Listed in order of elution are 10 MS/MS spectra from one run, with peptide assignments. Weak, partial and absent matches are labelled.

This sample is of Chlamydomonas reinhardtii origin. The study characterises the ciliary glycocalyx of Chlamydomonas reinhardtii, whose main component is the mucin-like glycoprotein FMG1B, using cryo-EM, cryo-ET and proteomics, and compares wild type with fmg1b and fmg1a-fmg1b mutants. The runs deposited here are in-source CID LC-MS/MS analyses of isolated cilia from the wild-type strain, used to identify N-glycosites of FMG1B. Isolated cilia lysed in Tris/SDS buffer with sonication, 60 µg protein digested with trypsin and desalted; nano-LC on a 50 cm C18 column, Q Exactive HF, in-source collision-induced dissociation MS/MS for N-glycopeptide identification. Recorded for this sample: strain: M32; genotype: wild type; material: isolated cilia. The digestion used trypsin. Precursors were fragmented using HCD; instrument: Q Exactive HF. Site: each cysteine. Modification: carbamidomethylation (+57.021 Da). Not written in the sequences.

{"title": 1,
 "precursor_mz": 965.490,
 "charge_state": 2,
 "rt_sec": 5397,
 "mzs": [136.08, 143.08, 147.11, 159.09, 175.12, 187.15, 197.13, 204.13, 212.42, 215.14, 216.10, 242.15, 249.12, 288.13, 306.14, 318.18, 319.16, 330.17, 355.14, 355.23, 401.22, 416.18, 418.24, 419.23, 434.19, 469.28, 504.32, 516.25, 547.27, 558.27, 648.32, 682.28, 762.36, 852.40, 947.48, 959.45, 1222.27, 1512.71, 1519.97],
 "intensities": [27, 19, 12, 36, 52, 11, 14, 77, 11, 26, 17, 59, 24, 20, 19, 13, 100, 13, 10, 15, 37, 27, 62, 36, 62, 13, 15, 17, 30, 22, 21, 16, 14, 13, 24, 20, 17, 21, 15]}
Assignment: AAVIFPTDRPAEEDAATR
Probability correct: 0.90
Next best: -
Modifications: none | Matched intensity: 27% | Taxon: Chlamydomonas reinhardtii
What each peak is:
  143.08 b2
  175.12 y1
  242.15 b3
  355.23 b4
  401.22 y4-NH3
  418.24 y4
  558.27 y10 2+
  959.45 y9

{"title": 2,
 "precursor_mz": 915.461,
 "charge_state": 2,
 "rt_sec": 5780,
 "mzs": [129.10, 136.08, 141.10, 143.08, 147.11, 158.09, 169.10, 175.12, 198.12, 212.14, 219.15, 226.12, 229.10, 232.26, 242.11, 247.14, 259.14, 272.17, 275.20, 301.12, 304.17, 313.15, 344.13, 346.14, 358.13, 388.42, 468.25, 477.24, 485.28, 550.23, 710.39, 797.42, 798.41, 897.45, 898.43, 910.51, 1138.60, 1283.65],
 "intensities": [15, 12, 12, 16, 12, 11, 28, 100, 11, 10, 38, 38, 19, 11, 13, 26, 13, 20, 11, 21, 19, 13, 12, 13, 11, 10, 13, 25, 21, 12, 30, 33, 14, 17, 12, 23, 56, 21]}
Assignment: FVGAGDGSPMLSPQPAAAR via the M+1 peak
Probability correct: 0.90
Next best: -
Modifications: none | Matched intensity: 67% | Taxon: Chlamydomonas reinhardtii
What each peak is:
  141.10 internal-PA-CO
  143.08 internal-AA
  158.09 y1-NH3
  169.10 internal-PA
  175.12 y1
  198.12 internal-PQ-CO
  219.15 a2
  226.12 internal-PQ
  229.10 internal-PM
  242.11 internal-GSP
  247.14 b2
  301.12 internal-GAGD
  304.17 b3
  468.25 y5-NH3
  485.28 y5
  710.39 y7
  797.42 y8
  910.51 y9
  1138.60 y11

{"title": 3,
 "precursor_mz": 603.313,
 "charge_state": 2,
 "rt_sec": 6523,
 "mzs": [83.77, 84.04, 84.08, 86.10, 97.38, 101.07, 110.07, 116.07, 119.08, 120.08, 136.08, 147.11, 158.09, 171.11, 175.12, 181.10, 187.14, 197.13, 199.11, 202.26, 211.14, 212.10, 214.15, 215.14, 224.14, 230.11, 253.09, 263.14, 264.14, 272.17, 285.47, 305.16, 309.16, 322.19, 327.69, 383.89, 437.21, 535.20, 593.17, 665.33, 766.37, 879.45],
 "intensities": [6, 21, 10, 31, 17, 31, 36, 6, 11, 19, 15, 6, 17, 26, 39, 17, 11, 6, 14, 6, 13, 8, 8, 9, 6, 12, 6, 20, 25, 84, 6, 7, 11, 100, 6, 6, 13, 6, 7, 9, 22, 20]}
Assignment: PTQITLDDFR
Probability correct: 0.99
Next best: -
Modifications: none | Matched intensity: 59% | Taxon: Chlamydomonas reinhardtii
What each peak is:
  84.04 immonium Q-NH3
  86.10 immonium L/I
  101.07 immonium Q
  120.08 immonium F
  158.09 y1-NH3
  171.11 a2
  175.12 y1
  181.10 b2-H2O
  187.14 internal-IT-CO
  197.13 internal-IT-H2O
  199.11 b2
  212.10 internal-TQ-H2O
  215.14 internal-IT
  230.11 internal-TQ
  305.16 y2-NH3
  309.16 b3-H2O
  322.19 y2
  437.21 y3
  665.33 y5
  766.37 y6
  879.45 y7

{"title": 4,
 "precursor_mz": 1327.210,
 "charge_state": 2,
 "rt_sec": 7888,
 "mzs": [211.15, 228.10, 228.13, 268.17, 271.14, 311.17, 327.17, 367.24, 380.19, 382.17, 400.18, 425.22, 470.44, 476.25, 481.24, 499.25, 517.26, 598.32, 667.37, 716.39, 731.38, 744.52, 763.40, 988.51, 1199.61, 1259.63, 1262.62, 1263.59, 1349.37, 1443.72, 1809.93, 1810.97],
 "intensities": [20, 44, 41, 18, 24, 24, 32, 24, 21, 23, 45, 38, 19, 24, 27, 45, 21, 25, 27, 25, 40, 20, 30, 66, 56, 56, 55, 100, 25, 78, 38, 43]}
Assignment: TASGTVVQVPLGVPSPSSPQAQAQAFK via the M+1 peak
Probability correct: 0.60
Next best: -
What each peak is:
  271.14 internal-AQA
  400.18 b5-H2O
  476.25 y4-NH3
  499.25 b6-H2O
  517.26 b6
  598.32 b7-H2O
  763.40 y7
  988.51 y9
  1259.63 y12
  1443.72 y14
  1809.93 y18

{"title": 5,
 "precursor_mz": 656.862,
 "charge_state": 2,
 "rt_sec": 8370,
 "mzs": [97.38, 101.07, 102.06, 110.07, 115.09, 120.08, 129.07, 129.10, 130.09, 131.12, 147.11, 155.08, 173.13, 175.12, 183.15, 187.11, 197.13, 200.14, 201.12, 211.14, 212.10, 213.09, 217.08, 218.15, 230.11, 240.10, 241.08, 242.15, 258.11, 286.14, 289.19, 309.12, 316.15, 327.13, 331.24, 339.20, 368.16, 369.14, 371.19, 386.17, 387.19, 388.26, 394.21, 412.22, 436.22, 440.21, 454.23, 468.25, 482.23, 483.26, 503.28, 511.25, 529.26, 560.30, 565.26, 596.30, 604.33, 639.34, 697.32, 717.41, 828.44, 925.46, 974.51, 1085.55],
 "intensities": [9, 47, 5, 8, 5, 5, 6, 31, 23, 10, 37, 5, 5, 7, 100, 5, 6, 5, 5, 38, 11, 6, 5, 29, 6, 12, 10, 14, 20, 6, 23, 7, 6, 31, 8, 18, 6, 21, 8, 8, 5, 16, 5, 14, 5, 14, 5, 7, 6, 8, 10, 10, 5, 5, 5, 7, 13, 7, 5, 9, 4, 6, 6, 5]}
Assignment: PLQEQLTDVAAK
Probability correct: 0.99
Next best: -
Modifications: none | Matched intensity: 67%
What each peak is:
  101.07 immonium Q
  102.06 immonium E
  129.10 y1-H2O
  130.09 y1-NH3
  147.11 y1
  183.15 a2
  200.14 y2-H2O
  201.12 y2-NH3
  211.14 b2
  217.08 internal-TD
  218.15 y2
  230.11 internal-QE-CO
  240.10 internal-QE-H2O
  242.15 internal-LQ
  258.11 internal-QE
  286.14 internal-DVA
  289.19 y3
  316.15 internal-TDV
  339.20 b3
  368.16 internal-QEQ-H2O
  371.19 internal-LQE
  386.17 internal-QEQ
  387.19 internal-TDVA
  388.26 y4
  468.25 b4
  503.28 y5
  596.30 b5
  604.33 y6
  717.41 y7
  925.46 b8
  974.51 y9
  1085.55 y10-NH3

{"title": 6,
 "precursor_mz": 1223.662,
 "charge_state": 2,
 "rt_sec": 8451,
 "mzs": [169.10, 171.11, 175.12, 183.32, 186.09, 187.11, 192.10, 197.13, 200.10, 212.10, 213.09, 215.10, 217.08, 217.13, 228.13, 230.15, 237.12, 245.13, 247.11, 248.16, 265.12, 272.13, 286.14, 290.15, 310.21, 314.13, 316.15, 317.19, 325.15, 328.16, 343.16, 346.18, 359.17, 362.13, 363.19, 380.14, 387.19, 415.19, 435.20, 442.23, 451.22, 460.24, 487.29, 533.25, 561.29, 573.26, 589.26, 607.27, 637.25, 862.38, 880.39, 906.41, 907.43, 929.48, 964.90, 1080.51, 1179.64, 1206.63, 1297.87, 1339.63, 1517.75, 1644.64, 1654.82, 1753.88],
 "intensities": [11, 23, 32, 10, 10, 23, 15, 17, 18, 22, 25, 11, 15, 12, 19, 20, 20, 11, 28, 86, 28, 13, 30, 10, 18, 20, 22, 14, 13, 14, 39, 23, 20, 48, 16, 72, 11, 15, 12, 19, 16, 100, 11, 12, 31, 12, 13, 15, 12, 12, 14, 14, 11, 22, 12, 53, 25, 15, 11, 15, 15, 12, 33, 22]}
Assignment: AAGAPVLLVHCATQKPLCLEAAR
Probability correct: 0.80
Next best: -
What each peak is:
  175.12 y1
  200.10 b3
  317.19 y3
  929.48 y8
  1179.64 y22-NH3 2+
  1517.75 y13
  1654.82 y14
  1753.88 y15

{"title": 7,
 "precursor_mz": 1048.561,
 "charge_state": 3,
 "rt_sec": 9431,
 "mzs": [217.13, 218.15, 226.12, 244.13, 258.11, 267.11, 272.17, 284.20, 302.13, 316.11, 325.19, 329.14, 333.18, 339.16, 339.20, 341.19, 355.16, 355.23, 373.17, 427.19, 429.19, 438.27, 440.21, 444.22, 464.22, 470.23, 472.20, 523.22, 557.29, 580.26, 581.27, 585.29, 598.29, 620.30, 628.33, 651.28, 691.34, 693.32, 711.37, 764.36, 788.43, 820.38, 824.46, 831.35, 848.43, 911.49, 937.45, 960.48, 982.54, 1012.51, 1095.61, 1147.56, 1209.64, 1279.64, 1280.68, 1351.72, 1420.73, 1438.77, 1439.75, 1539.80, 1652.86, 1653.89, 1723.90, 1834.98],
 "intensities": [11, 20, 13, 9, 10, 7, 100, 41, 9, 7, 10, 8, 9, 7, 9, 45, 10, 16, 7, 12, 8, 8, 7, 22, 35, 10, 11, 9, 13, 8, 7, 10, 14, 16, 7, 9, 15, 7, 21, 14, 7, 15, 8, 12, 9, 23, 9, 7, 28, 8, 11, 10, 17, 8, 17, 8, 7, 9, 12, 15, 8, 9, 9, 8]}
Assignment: VLAATEAALGADHAQALTSAANLASLLQEHGK via the M+1 peak
Probability correct: 0.98
Next best: -
Modifications: none | Matched intensity: 42% | Taxon: Chlamydomonas reinhardtii
What each peak is:
  226.12 internal-AAT-H2O
  244.13 internal-AAT
  284.20 b3
  302.13 internal-ATE
  341.19 y3
  355.23 b4
  373.17 internal-AATE
  438.27 b5-H2O
  470.23 y4
  581.27 y5-NH3
  598.29 y5
  711.37 y6
  824.46 y7
  911.49 y8
  982.54 y9
  1095.61 y10
  1209.64 y11
  1279.64 y26 2+
  1280.68 y12
  1351.72 y13
  1420.73 y14-H2O
  1438.77 y14
  1539.80 y15
  1652.86 y16
  1723.90 y17
  1834.98 y18-NH3

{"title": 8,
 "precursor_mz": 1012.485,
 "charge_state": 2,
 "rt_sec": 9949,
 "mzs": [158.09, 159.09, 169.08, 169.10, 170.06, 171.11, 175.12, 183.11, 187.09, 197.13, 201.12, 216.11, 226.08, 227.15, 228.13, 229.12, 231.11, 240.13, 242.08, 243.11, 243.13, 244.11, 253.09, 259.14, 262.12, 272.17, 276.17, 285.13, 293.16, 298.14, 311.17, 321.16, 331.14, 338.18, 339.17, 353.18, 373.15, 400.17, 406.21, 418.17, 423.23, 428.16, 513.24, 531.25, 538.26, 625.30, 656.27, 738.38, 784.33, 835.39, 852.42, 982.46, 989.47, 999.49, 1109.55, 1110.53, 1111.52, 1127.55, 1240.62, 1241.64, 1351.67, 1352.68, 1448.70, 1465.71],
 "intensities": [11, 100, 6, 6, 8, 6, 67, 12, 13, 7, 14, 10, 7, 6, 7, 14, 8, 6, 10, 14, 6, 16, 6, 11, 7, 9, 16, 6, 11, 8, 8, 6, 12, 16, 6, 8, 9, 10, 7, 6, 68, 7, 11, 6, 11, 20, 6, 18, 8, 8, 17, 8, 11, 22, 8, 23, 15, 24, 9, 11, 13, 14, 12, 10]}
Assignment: LDSGWNQ[Ammonia-loss]IQFNLSDFTR
Probability correct: 0.55
Next best: LDSGWN[Ammonia-loss]QIQFNLSDFTR (confidence 0.20)
The doubt is over which residue is modified.
What each peak is, taking the likeliest candidate:
  158.09 y1-NH3
  159.09 immonium W
  175.12 y1
  201.12 a2
  216.11 internal-GW-CO
  226.08 internal-NQ[Ammonia-loss]
  228.13 internal-NL
  229.12 b2
  244.11 internal-GW
  259.14 y2-NH3
  262.12 internal-FN
  276.17 y2
  298.14 b3-H2O
  331.14 internal-SGW
  339.17 internal-NQ[Ammonia-loss]I
  353.18 internal-Q[Ammonia-loss]IQ
  406.21 y3-NH3
  423.23 y3
  538.26 y4
  625.30 y5
  656.27 b6-NH3
  738.38 y6
  784.33 b7
  835.39 y7-NH3
  852.42 y7
  982.46 y8-NH3
  999.49 y8
  1109.55 y9-H2O
  1110.53 y9-NH3
  1127.55 y9
  1240.62 y10
  1241.64 y10 isotope
  1351.67 y11
  1352.68 y11 isotope
  1448.70 y12-NH3
  1465.71 y12

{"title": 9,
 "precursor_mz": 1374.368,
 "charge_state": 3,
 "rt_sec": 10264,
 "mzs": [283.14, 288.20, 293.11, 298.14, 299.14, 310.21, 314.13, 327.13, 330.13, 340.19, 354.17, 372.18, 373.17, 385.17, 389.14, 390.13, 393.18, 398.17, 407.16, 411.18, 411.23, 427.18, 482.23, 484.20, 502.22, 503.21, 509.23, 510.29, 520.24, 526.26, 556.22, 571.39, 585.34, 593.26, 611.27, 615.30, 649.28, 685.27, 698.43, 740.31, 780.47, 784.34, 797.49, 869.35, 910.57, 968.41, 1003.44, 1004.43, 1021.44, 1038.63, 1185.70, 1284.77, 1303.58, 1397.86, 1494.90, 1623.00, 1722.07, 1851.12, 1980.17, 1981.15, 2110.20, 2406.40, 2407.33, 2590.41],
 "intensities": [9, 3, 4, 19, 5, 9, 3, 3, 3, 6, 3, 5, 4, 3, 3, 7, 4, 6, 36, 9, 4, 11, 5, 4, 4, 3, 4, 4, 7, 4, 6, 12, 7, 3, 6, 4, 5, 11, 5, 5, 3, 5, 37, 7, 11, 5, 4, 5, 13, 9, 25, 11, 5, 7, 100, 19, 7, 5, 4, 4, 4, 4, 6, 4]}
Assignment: NYELEEKDPNAPEPSPEAEEEVKPLVFQIPELAVLR via the M+2 peak
Probability correct: 0.98
Next best: -
Modifications: none | Matched intensity: 87% | Taxon: Chlamydomonas reinhardtii
What each peak is:
  283.14 internal-PNA
  288.20 y2
  293.11 internal-YE
  298.14 internal-APE
  310.21 internal-PLV
  314.13 internal-EPS
  327.13 internal-DPN
  330.13 internal-EAE
  340.19 internal-IPE
  354.17 internal-ELE-H2O
  372.18 internal-ELE
  373.17 internal-EKD
  385.17 internal-SPEA
  389.14 b3-H2O
  390.13 b3-NH3
  398.17 internal-DPNA
  407.16 b3
  427.18 internal-PEAE
  482.23 internal-PSPEA
  502.22 b8-H2O 2+
  503.21 b4-NH3
  509.23 internal-PNAPE
  510.29 internal-PELAV
  520.24 b4
  556.22 internal-PEAEE
  571.39 y5
  585.34 internal-PLVFQ
  611.27 internal-PSPEAE
  649.28 b5
  685.27 internal-PEAEEE
  698.43 internal-PLVFQI
  780.47 y7-NH3
  797.49 y7
  910.57 y8
  1003.44 b8-H2O
  1004.43 b8-NH3
  1021.44 b8
  1038.63 y9
  1185.70 y10
  1284.77 y11
  1303.58 b11
  1397.86 y12
  1494.90 y13
  1623.00 y14
  1722.07 y15
  1851.12 y16
  1980.17 y17
  2590.41 y23

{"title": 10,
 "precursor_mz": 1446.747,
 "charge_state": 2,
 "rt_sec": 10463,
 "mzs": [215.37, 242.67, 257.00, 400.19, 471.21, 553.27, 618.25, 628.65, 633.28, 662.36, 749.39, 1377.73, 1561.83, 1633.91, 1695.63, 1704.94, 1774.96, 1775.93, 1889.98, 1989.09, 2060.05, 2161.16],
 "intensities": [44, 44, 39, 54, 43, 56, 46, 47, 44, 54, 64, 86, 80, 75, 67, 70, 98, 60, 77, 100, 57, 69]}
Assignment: SDAMAAALTAVDAAAALTELLATSPYGAVR via the M+1 peak
Probability correct: 0.90
Next best: -
Modifications: none | Matched intensity: 53% | Taxon: Chlamydomonas reinhardtii
What each peak is:
  618.25 b7
  662.36 y6
  749.39 y7
  1377.73 y13
  1561.83 y15
  1774.96 y18
  1889.98 y19
  1989.09 y20
  2060.05 y21
  2161.16 y22